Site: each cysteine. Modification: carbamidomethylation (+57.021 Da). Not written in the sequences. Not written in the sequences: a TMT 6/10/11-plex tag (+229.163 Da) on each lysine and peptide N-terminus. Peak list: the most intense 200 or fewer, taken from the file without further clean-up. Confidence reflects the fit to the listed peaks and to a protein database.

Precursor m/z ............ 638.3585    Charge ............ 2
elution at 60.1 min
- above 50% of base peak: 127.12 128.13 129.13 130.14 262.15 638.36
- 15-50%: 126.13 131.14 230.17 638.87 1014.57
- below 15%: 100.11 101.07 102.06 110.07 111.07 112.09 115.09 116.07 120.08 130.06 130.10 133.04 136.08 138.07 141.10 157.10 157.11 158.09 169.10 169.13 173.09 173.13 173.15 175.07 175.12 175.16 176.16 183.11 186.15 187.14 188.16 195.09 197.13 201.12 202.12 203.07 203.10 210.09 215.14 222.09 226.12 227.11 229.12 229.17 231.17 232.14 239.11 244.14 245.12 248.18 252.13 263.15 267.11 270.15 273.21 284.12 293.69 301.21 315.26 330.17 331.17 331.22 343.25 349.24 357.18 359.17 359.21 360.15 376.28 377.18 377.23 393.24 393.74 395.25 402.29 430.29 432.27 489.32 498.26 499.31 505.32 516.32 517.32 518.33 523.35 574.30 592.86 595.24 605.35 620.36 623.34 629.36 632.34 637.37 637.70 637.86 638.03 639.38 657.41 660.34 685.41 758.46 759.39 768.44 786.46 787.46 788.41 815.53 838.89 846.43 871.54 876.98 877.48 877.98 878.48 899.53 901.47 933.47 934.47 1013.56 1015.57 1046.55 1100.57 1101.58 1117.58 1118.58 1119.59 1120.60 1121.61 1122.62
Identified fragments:
m/z 112.09: Imm-R-NH3
m/z 126.13: tag reporter
m/z 127.12: tag reporter
m/z 128.13: tag reporter
m/z 129.13: tag reporter
m/z 130.14: tag reporter
m/z 131.14: tag reporter
m/z 141.10: int PA-CO
m/z 157.11: y1-H2O
m/z 158.09: y1-NH3
m/z 169.10: int PA
m/z 173.09: int AT
m/z 175.07: int SS
m/z 175.12: y1
m/z 187.14: int TL-CO
m/z 197.13: int TL-H2O
m/z 201.12: int LN[Deamidated]-CO
m/z 203.07: int N[Deamidated]S
m/z 215.14: int TL
m/z 229.12: int LN[Deamidated]
m/z 230.17: whole tag
m/z 231.17: whole tag iso1
m/z 244.14: y2-H2O
m/z 245.12: y2-NH3
m/z 252.13: int PAT-H2O
m/z 262.15: y2
m/z 263.15: y2 iso1
m/z 270.15: int PAT
m/z 315.26: a1
m/z 330.17: int TLN[Deamidated]
m/z 343.25: b1
m/z 357.18: int SPAT
m/z 359.17: y3-H2O
m/z 360.15: y3-NH3
m/z 377.18: y3
m/z 402.29: a2
m/z 430.29: b2
m/z 489.32: a3
m/z 498.26: int PATLN[Deamidated]
m/z 499.31: b3-H2O
m/z 517.32: b3
m/z 518.33: b3 iso1
m/z 629.36: prec-H2O++
m/z 638.36: prec++
m/z 657.41: a5
m/z 685.41: b5
m/z 758.46: a6
m/z 768.44: b6-H2O
m/z 786.46: b6
m/z 787.46: b6 iso1
m/z 846.43: y8
m/z 933.47: y9
m/z 934.47: y9 iso1
m/z 1014.57: b8
m/z 1015.57: b8 iso1
Best hit: LSSPATLN[Deamidated]SR (confident)
Intensity explained: 76%; Bonds covered: 8 of 9; Measured neutral mass: 1274.702 Da

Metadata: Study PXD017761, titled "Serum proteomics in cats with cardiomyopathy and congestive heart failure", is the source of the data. Sample from Felis catus. Conditions of this sample: material: serum. Proteins were proteolysed with trypsin. Spectra from Q Exactive.